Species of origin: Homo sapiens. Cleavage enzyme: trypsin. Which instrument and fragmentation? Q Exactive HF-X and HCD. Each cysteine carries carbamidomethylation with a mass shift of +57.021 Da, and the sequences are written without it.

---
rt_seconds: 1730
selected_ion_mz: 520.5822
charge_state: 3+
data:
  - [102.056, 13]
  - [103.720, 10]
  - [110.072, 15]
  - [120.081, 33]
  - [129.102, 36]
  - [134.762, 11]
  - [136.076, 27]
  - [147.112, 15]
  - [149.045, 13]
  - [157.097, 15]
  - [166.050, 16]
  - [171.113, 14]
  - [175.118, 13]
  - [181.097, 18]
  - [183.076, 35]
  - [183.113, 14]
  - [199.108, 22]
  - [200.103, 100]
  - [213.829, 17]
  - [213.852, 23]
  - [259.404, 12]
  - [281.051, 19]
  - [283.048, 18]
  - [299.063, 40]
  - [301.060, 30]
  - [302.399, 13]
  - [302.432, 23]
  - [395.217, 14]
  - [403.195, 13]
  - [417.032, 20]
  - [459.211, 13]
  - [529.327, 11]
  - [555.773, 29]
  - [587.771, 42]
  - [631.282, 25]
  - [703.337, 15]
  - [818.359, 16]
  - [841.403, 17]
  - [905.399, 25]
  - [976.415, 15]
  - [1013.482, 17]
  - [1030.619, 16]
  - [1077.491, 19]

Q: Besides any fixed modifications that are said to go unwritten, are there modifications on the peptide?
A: Yes. To report: oxidation on M13.

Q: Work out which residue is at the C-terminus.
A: Arginine (R)

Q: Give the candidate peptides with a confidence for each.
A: AQVSPTASDMLHM(+15.99)R
Assignment confidence: 0.98
Lower-ranked matches: nothing close

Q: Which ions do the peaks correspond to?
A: 200.103 [b_2], 587.771 [y_10^2], 183.076 [b_2-NH3], 555.773 [y_10-CH4SO^2], 631.282 [y_11^2], 905.399 [y_7], 1077.491 [y_9], 1013.482 [y_9-CH4SO], 818.359 [y_6], 110.072 [immonium H], 976.415 [y_8], 703.337 [y_5], 395.217 [y_3-CH4SO], 175.118 [y_1], 459.211 [y_3]

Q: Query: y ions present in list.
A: y1, y3, y5, y6, y7, y8, y9, y10 and y11.